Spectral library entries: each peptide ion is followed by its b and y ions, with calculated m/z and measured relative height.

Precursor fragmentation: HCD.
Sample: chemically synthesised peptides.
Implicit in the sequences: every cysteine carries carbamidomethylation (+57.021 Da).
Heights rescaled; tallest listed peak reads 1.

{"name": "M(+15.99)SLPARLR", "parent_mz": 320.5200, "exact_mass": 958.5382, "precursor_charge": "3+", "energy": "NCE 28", "peak_mz": [306.701, 406.759, 363.243, 175.119, 258.174, 612.394, 288.203, 515.341], "intensity": [1.000, 0.180, 0.130, 0.070, 0.040, 0.040, 0.020, 0.010], "ion": ["y5^2", "y7^2", "y6^2", "y1", "y4^2", "y5", "y2", "y4"]}

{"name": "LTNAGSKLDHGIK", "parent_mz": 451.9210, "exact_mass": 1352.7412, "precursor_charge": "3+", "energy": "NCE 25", "peak_mz": [570.312, 620.836, 513.291, 215.139, 454.277, 477.772, 147.113, 682.388, 569.304, 260.197, 317.218, 329.182, 547.783, 604.325, 954.537, 400.219], "intensity": [1.000, 0.990, 0.200, 0.190, 0.120, 0.120, 0.070, 0.040, 0.030, 0.020, 0.020, 0.020, 0.020, 0.020, 0.020, 0.010], "ion": ["y11^2", "y12^2", "y10^2", "b2", "y4", "y9^2", "y1", "y6", "y5", "y2", "y3", "b3", "b11^2", "b12^2", "y9", "b4"]}

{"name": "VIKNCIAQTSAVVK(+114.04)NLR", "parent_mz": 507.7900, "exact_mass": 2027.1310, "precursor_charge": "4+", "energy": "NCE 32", "peak_mz": [743.452, 644.384, 842.521, 402.246, 1000.590, 913.558, 615.328, 1101.637, 372.230, 175.119, 213.160, 308.168, 421.764, 288.203, 551.322, 799.449, 322.696, 457.283, 650.870, 728.412, 455.298, 500.799, 1186.625, 464.258, 558.298, 927.508], "intensity": [1.000, 0.830, 0.430, 0.380, 0.340, 0.290, 0.270, 0.260, 0.200, 0.160, 0.130, 0.100, 0.100, 0.070, 0.070, 0.070, 0.060, 0.050, 0.050, 0.050, 0.040, 0.040, 0.040, 0.030, 0.030, 0.030], "ion": ["y5", "y4", "y6", "y3", "y8", "y7", "b5", "y9", "y5^2", "y1", "b2", "b5^2", "y6^2", "y2", "y9^2", "b7", "y4^2", "y7^2", "y11^2", "b6", "b4", "y8^2", "b11", "b8^2", "b10^2", "b8"]}

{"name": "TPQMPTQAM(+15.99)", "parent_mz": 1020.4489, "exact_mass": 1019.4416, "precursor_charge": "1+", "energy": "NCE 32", "peak_mz": [563.249, 327.166, 458.207, 694.290, 199.108, 237.090, 166.053, 365.149, 855.403, 466.197, 784.366, 555.260, 656.307, 919.401, 822.348], "intensity": [1.000, 0.720, 0.440, 0.180, 0.130, 0.130, 0.110, 0.110, 0.100, 0.090, 0.060, 0.050, 0.050, 0.050, 0.020], "ion": ["y5", "b3", "b4", "y6", "b2", "y2", "y1", "y3", "b8", "y4", "b7", "b5", "b6", "y8", "y7"]}

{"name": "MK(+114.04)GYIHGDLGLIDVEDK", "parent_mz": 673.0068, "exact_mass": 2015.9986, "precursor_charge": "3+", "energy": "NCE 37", "peak_mz": [262.140, 605.278, 490.251, 147.113, 391.182, 718.362, 1173.600, 888.467, 655.833, 707.354, 374.186, 822.417, 508.735, 593.787, 650.329, 1001.551, 1310.659, 1186.567, 831.446, 565.277, 844.413, 943.486, 1016.462, 1116.578, 1299.651, 764.385, 1129.546, 431.207, 451.221], "intensity": [1.000, 0.630, 0.570, 0.510, 0.400, 0.330, 0.320, 0.300, 0.280, 0.230, 0.200, 0.200, 0.190, 0.170, 0.170, 0.160, 0.150, 0.140, 0.130, 0.110, 0.100, 0.070, 0.070, 0.070, 0.050, 0.040, 0.040, 0.030, 0.030], "ion": ["y2", "y5", "y4", "y1", "y3", "y6", "y11", "y8", "y12^2", "b5", "b2", "y15^2", "b8^2", "b10^2", "b11^2", "y9", "y12", "b10", "y7", "b9^2", "b6", "y16^2", "b8", "y10", "b11", "b13^2", "b9", "b3", "b7^2"]}

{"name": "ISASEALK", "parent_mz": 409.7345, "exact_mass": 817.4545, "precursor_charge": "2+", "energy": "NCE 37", "peak_mz": [705.378, 260.197, 331.234, 147.113, 618.346, 547.309, 201.123, 460.277, 559.272, 272.160], "intensity": [1.000, 0.610, 0.570, 0.540, 0.370, 0.340, 0.210, 0.140, 0.030, 0.020], "ion": ["y7", "y2", "y3", "y1", "y6", "y5", "b2", "y4", "b6", "b3"]}

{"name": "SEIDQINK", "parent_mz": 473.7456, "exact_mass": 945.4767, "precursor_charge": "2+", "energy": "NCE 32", "peak_mz": [730.409, 217.082, 617.325, 261.156, 374.240, 502.298, 147.113, 330.166, 859.452, 365.708, 445.193, 573.251], "intensity": [1.000, 0.970, 0.730, 0.470, 0.210, 0.210, 0.100, 0.040, 0.040, 0.030, 0.020, 0.020], "ion": ["y6", "b2", "y5", "y2", "y3", "y4", "y1", "b3", "y7", "y6^2", "b4", "b5"]}

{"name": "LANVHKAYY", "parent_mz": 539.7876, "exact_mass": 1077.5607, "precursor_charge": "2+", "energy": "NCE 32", "peak_mz": [182.081, 681.336, 483.246, 185.128, 299.171, 894.447, 345.145, 544.277, 965.484, 780.404, 734.431, 447.727, 663.394, 449.251, 535.299], "intensity": [1.000, 0.944, 0.722, 0.611, 0.472, 0.472, 0.333, 0.333, 0.333, 0.306, 0.278, 0.250, 0.167, 0.139, 0.139], "ion": ["y1", "y5", "y8^2", "b2", "b3", "y7", "y2", "y4", "y8", "y6", "b7", "y7^2", "b6", "b8^2", "b5"]}